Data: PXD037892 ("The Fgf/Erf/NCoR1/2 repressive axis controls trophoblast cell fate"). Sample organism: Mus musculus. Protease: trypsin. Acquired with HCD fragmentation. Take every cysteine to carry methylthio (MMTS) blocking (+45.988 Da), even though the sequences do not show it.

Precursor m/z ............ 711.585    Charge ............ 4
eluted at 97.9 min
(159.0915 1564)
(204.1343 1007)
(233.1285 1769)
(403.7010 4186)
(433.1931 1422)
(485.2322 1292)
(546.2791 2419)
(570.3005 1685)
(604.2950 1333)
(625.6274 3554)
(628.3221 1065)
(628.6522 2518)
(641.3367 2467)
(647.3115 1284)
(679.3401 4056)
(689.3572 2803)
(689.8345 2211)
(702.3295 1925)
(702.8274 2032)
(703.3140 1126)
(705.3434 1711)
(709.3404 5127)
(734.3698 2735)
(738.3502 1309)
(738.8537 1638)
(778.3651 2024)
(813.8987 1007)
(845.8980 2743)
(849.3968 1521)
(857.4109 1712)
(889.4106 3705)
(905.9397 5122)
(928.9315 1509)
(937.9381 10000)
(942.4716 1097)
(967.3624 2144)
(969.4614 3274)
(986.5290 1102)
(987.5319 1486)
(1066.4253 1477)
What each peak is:
  738.3502 y11++
  845.8980 y13++
  889.4106 y14++
  937.9381 y15++
  625.6274 y15+++
  433.1931 b4
  546.2791 b5
  709.3404 b6
  403.7010 b7++
  969.4614 b8
  485.2322 b8++
  813.8987 y13-CH4SO++
  857.4109 y14-CH4SO++
  905.9397 y15-CH4SO++
  928.9315 y15-H2O++
  159.0915 imm W
  738.8537 y11++ 13C
What it could be:
  ASHHIYPYPSSQEDEEWLRPVM(+15.99)R (fairly confident)
Modified residues: oxidation on M22
Chemical formula: C126H183N35O39S
Intensity explained: 55%
Bonds covered: 8 of 22
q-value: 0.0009
Organism: Mus musculus
Observed mass: 2842.311 Da